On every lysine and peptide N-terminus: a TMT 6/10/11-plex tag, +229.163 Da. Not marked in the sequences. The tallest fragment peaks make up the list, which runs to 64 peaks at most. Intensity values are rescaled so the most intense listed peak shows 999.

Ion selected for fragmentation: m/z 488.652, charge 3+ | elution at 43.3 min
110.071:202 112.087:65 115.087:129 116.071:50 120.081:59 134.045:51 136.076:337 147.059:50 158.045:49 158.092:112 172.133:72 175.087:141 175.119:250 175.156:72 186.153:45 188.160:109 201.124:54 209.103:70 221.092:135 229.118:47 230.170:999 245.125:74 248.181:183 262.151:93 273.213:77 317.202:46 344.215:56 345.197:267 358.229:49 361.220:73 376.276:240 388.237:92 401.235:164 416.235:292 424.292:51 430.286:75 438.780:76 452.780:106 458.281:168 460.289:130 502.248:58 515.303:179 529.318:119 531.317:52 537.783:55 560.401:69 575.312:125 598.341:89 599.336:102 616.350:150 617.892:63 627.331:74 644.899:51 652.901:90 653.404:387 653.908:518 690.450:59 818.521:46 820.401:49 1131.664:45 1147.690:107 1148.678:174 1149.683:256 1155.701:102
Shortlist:
#1 SKTEALK	0.75
#2 other	0.25
Ions assigned:
mz,ion
230.17,cleaved tag
376.28,y1
452.78,b4^2+
560.40,y3
317.20,b1

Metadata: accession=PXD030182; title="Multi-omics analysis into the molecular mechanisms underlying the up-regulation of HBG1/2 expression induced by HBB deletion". The biological material was derived from Homo sapiens. Conditions of this sample: strain: HUDEP2; material: cells; mixed conditions: wild type and HBB knockout. Enzyme: trypsin. Instrument and fragmentation method: LTQ Orbitrap, HCD.